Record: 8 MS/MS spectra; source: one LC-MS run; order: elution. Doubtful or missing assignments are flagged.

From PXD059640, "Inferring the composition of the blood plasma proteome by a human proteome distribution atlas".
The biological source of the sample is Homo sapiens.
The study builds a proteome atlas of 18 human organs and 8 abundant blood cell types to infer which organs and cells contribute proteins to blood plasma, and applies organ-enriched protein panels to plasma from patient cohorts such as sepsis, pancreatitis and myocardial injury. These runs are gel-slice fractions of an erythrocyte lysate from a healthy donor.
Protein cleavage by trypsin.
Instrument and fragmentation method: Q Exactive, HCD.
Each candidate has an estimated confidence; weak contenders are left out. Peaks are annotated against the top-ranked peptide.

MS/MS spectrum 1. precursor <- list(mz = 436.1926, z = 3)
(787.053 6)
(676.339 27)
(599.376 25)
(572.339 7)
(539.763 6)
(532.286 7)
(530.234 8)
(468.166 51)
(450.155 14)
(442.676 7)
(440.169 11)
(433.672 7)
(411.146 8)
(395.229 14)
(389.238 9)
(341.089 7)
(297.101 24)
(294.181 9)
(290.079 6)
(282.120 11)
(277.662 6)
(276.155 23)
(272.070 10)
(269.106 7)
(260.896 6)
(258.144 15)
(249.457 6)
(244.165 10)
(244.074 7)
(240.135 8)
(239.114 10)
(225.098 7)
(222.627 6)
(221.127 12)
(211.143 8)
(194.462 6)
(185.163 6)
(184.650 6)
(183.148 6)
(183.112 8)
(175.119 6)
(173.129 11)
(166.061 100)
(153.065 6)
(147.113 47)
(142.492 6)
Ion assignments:
mz,ion
147.113,y1+ +K
294.181,y2+ +F
395.229,y3+ +T
532.286,y4+ +H
676.339,y6+ +GS
166.061,b1+ +[+27.9949]-H
297.101,b2+ +M
411.146,b3+ +N
468.166,b4+ +G
450.155,b4-H2O+
269.106,a2+
440.169,a4+
225.098,internal-SH
239.114,internal-HT
282.120,internal-GSH
Candidate: [+27.9949]-HMNGYGSHTFK
P(correct): 90%
Could also be: nothing close
Error: -0.1 ppm | Observed mass: 1305.556 Da

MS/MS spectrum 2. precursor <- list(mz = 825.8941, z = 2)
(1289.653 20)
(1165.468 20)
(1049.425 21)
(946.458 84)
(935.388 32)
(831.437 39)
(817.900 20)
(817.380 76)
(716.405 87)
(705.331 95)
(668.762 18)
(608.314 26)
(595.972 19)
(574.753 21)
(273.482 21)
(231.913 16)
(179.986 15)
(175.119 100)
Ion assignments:
mz,ion
175.119,y1+ +R
716.405,y6+
831.437,y7+ +D
946.458,y8+ +D
705.331,b6+
935.388,b8+ +DD
1049.425,b9+ +N
574.753,b10++ +V
817.380,precursor-NH3++
Candidate: RFNTAN[+0.9840]DDNVTQVR
P(correct): 90%
Could also be: nothing close
Error: -1.3 ppm | Observed mass: 1649.774 Da

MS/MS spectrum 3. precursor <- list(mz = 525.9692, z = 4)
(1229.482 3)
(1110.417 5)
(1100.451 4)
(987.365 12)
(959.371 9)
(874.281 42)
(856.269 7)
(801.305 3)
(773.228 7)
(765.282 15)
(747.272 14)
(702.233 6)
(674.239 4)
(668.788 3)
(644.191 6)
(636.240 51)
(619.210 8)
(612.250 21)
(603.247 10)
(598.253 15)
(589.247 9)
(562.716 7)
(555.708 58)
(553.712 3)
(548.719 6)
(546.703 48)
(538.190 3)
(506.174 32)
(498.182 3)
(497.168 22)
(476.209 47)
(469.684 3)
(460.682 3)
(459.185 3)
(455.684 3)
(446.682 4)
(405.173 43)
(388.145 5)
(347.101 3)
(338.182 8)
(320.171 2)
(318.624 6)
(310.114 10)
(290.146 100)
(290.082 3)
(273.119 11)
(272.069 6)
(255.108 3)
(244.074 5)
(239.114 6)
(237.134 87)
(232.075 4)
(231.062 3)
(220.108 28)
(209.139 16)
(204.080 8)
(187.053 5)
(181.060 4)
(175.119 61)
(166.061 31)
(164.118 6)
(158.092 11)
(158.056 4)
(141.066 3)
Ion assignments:
mz,ion
175.119,y1+ +R
290.146,y2+ +D
405.173,y3+ +D
476.209,y4+ +A
636.240,y5+ +C[+57.0215]
318.624,y5++
765.282,y6+ +E
237.134,b2+ +VH
338.182,b3+ +T
801.305,b6+ +EC[+57.0215]C[+71.0371]
469.684,b7++ +H
1110.417,b9+ +GD
555.708,b9++
612.250,b10++ +L
668.788,b11++ +L
158.092,y1-NH3+
273.119,y2-NH3+
388.145,y3-NH3+
459.185,y4-NH3+
619.210,y5-NH3+
310.114,y5-NH3++
747.272,y6-H2O+
320.171,b3-H2O+
460.682,b7-H2O++
546.703,b9-H2O++
603.247,b10-H2O++
209.139,a2+
204.080,internal-C[+57.0215]A-CO
231.062,internal-DD
232.075,internal-C[+57.0215]A
239.114,internal-HT
272.069,internal-EC[+57.0215]-H2O
290.082,internal-EC[+57.0215]
347.101,internal-C[+57.0215]AD
Candidate: VHTEC[+57.0215]C[+71.0371]HGDLLEC[+57.0215]ADDR
P(correct): 75%
Could also be: nothing close
Observed mass: 2099.848 Da

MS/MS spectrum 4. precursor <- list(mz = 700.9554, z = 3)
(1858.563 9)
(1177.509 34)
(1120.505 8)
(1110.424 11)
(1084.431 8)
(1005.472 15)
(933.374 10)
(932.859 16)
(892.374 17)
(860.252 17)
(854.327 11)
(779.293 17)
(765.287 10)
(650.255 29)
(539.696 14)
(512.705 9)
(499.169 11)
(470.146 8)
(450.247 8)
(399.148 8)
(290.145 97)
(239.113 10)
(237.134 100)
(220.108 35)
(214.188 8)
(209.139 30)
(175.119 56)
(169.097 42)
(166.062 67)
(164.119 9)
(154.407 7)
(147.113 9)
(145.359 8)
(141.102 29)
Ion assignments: nothing assigned
Candidate: no reliable match
Observed mass: 2099.844 Da

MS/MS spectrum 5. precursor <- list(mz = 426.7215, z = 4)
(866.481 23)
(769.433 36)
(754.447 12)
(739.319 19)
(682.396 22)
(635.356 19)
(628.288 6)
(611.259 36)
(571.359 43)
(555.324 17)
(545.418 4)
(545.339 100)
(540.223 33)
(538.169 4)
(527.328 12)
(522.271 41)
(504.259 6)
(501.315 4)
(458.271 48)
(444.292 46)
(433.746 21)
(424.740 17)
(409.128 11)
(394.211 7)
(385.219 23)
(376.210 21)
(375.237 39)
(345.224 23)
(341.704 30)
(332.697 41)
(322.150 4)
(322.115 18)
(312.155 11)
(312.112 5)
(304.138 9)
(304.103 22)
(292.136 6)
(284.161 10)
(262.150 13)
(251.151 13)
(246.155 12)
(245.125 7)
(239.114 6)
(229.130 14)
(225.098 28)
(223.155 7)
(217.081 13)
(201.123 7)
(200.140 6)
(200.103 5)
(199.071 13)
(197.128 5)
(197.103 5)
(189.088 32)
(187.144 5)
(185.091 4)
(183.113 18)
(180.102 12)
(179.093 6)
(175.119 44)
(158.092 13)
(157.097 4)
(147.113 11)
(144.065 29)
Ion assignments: nothing assigned
Candidate: no confident match
Observed mass: 1702.857 Da

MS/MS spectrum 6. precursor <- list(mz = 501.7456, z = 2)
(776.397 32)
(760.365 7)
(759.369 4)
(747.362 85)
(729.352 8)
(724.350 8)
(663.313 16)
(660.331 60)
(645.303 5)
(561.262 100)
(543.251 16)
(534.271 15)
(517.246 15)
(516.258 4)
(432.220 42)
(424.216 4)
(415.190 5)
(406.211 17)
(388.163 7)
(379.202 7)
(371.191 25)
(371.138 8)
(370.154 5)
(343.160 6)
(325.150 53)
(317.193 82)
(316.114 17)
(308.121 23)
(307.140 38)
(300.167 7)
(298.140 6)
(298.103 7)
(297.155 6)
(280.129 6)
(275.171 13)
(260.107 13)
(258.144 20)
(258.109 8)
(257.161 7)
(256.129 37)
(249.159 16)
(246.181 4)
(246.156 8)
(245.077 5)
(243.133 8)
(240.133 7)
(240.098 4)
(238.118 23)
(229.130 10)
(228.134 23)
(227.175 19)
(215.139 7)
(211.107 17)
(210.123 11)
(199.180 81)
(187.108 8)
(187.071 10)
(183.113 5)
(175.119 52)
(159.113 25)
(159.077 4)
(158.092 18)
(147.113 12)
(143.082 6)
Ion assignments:
mz,ion
175.119,y1+ +R
246.156,y2+ +A
317.193,y3+ +A
432.220,y4+ +D
561.262,y5+ +E
660.331,y6+ +V
747.362,y7+ +S
256.129,b2+ +[+27.9949]-NL
343.160,b3+ +S
158.092,y1-NH3+
229.130,y2-NH3+
300.167,y3-NH3+
415.190,y4-NH3+
543.251,y5-H2O+
729.352,y7-H2O+
238.118,b2-H2O+
325.150,b3-H2O+
424.216,b4-H2O+
228.134,a2+
143.082,internal-AA
159.077,internal-DA-CO
159.113,internal-SV-CO
187.071,internal-DA
187.108,internal-SV
245.077,internal-ED
258.109,internal-DAA
298.103,internal-EDA-H2O
316.114,internal-EDA
Candidate: [+27.9949]-NLSVEDAAR
P(correct): 90%
Could also be: nothing close
Error: -1.1 ppm | Observed mass: 1001.477 Da

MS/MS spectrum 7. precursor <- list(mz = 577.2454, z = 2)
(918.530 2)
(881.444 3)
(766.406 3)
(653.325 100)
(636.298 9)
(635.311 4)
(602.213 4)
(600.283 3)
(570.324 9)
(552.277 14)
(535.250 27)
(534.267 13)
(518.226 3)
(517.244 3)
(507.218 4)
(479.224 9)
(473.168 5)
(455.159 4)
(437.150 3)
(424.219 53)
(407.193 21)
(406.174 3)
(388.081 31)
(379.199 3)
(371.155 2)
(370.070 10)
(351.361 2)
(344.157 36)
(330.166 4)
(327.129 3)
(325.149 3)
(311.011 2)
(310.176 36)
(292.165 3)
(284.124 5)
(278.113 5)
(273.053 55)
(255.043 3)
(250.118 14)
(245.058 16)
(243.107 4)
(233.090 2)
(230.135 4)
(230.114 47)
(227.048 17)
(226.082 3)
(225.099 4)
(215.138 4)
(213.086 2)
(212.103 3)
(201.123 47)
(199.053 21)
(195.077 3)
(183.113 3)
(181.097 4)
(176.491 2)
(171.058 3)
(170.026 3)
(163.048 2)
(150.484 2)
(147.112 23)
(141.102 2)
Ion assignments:
mz,ion
147.112,y1+ +K
310.176,y2+ +Y
424.219,y3+ +N
552.277,y4+ +Q
653.325,y5+ +T
766.406,y6+ +I
881.444,y7+ +D
273.053,b2+ +C[+39.9949]E
388.081,b3+ +D
602.213,b5+ +IT
292.165,y2-H2O+
407.193,y3-NH3+
534.267,y4-H2O+
535.250,y4-NH3+
635.311,y5-H2O+
636.298,y5-NH3+
255.043,b2-H2O+
370.070,b3-H2O+
245.058,a2+
212.103,internal-TQ-H2O
215.138,internal-IT
230.114,internal-TQ
243.107,internal-QN
250.118,internal-NY-CO
278.113,internal-NY
330.166,internal-DIT
344.157,internal-TQN
406.174,internal-QNY
507.218,internal-TQNY
Candidate: C[+39.9949]EDITQNYK
P(correct): 75%
Could also be: nothing close
Observed mass: 1152.476 Da

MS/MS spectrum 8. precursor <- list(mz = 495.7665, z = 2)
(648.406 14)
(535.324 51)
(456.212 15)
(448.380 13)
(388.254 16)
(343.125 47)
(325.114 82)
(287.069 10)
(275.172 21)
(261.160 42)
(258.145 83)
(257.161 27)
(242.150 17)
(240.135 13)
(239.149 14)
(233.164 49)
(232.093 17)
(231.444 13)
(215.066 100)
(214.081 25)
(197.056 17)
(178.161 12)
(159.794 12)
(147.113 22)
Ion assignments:
mz,ion
147.113,y1+ +K
275.172,y2+ +Q
388.254,y3+ +I
535.324,y4+ +F
648.406,y5+ +I
215.066,b2+ +[+27.9949]-DA
343.125,b3+ +Q
456.212,b4+ +I
257.161,y2-H2O+
258.145,y2-NH3+
197.056,b2-H2O+
325.114,b3-H2O+
233.164,internal-IF-CO
242.150,internal-QI
261.160,internal-IF
Candidate: [+27.9949]-DAQIFIQK
P(correct): 45%
Could also be: [+27.9949]-DAQLFIQK 45%
Mass alone cannot separate the I and L versions.
Observed mass: 989.518 Da